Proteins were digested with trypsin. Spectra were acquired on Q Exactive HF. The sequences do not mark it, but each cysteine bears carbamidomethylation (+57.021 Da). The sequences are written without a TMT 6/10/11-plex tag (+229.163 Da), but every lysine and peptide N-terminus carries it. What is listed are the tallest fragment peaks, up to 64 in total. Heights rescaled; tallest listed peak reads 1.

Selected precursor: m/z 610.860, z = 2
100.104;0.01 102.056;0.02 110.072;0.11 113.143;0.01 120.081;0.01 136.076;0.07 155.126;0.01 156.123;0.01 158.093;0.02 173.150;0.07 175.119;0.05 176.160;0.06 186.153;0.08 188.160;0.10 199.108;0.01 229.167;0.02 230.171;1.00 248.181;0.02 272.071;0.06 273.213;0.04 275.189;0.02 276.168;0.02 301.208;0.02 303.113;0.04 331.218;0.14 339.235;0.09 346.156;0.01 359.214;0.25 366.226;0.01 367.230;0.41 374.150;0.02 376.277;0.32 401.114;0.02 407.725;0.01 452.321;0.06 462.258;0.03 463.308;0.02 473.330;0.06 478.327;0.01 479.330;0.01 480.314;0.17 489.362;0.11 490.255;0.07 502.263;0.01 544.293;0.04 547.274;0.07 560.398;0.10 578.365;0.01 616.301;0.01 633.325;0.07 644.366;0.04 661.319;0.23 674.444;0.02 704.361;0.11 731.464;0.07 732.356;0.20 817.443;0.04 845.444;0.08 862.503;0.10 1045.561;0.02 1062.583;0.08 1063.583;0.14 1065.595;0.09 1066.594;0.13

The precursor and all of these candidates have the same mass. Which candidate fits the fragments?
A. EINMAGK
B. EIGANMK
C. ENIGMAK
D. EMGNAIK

Best fit: D

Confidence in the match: 99%
Peak assignments:
- 102.056: imm. E
- 230.171: tag ion
- 303.113: int. MGN
- 331.218: a1
- 359.214: b1
- 374.150: int. MGNA
- 376.277: y1
- 462.258: a2
- 489.362: y2
- 490.255: b2
- 547.274: b3
- 560.398: y3
- 633.325: a4
- 661.319: b4
- 674.444: y4
- 704.361: a5
- 731.464: y5
- 732.356: b5
- 817.443: a6
- 845.444: b6
- 862.503: y6